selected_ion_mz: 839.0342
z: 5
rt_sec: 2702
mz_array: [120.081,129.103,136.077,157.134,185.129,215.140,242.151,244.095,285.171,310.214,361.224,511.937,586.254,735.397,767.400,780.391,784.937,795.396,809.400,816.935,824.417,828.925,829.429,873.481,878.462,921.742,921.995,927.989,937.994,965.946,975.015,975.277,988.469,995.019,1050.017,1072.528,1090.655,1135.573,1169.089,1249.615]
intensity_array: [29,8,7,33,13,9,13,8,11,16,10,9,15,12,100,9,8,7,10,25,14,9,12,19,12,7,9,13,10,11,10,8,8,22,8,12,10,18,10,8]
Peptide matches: {"ALGFVDQELERPMIGVVNSFNEIVPGHM[+15.9949]HLNEITAAVK": "90%"}
Modified residues: oxidation on M28
Molecular formula: C186H296N50O56S2
Calculated mass: 4190.1293 Da
Share of listed intensity explained: 67%
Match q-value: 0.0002
Protein: Dihydroxy-acid dehydratase (ilvD, A0A1M6E5L9)
Location: 21-58
Precursor neutral mass: 4190.135 Da
Order taken from the database: A1-L2, F4-G15, N18-F20, P25-K38
Explained peaks: 120.081 immonium F, 129.103 y1-H2O, 157.134 a2, 185.129 b2, 215.140 internal IT, 242.151 b3, 244.095 internal DQ, 310.214 internal IVP, 511.937 y14³⁺, 735.397 y14-CH4SO²⁺, 767.400 y14²⁺, 784.937 y15-CH4SO²⁺, 816.935 y15²⁺, 828.925 b15²⁺, 829.429 b15²⁺+i, 873.481 y16²⁺, 878.462 b16²⁺, 927.989 b17²⁺, 937.994 y17²⁺, 995.019 y18²⁺, 1169.089 y21²⁺

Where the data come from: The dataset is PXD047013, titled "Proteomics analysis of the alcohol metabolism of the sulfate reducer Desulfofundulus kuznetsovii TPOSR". In terms of species, the sample is from Desulfofundulus sp. TPOSR. The sample: strain: TPOSR (DSM 110707); genome: GCF_011393055.1; material: cells; treatment: lactate (20 mM) as electron donor; time: mid-exponential phase. The digestion used trypsin. Measured on Orbitrap Exploris 480 (HCD).